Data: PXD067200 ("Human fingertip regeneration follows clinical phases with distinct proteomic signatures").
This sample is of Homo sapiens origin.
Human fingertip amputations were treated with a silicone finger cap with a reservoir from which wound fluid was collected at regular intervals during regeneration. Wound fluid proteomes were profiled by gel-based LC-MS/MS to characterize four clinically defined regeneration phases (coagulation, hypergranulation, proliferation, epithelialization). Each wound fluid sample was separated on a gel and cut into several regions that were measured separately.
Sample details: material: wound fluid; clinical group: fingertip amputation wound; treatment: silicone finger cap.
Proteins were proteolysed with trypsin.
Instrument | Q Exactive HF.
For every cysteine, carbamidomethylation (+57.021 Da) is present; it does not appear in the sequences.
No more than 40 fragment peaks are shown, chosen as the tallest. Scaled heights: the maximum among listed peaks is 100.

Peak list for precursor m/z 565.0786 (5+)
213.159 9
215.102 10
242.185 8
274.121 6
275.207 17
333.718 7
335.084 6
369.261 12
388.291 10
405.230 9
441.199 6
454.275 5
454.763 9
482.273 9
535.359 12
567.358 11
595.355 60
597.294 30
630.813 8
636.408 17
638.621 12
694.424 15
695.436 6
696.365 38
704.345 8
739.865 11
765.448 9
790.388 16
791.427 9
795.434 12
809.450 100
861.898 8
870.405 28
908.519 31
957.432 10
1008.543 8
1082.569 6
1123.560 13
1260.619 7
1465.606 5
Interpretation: unidentified